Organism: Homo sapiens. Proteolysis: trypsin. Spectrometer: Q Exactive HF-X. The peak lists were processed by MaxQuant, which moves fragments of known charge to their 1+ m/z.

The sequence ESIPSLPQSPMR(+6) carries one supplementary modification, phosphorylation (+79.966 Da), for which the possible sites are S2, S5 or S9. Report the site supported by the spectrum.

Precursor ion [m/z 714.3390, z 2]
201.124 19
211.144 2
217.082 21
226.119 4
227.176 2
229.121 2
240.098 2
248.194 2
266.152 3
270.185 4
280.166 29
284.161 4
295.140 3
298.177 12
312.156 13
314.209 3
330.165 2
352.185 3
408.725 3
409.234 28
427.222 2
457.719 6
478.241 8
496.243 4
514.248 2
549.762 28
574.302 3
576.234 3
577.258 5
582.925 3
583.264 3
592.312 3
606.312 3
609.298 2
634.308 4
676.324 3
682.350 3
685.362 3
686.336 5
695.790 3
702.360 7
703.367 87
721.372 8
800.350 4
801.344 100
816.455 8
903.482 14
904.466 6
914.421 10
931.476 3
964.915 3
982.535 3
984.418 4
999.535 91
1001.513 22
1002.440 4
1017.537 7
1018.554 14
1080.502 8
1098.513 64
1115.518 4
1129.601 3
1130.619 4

Modified at S9: ESIPSLPQS(ph)PMR(+6). Evidence: y7^2 at 457.719, y4 at 576.234 and y6 at 801.344. Fits S9. Does not fit S5. The signal assigned to b2 at 217.082, y9^2 at 549.762 and y6 at 801.344 is compatible with S9 and not with S2.

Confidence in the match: very strong, 99%
Peak labels: 201.124 -> internal SI | 211.144 -> internal IP | 217.082 -> b2 | 226.119 -> internal PQ | 280.166 -> internal SIP-H2O | 298.177 -> internal SIP | 312.156 -> b3-H2O | 330.165 -> b3 | 352.185 -> y6-H3PO4^2 | 408.725 -> y7-H3PO4^2 | 409.234 -> y3 | 427.222 -> b4 | 457.719 -> y7^2 | 496.243 -> b5-H2O | 514.248 -> b5 | 549.762 -> y9^2 | 576.234 -> y4 | 606.312 -> y10^2 | 703.367 -> y6-H3PO4 | 801.344 -> y6 | 816.455 -> y7-H3PO4 | 903.482 -> y8-H3PO4 | 914.421 -> y7 | 1080.502 -> y9-H2O | 1098.513 -> y9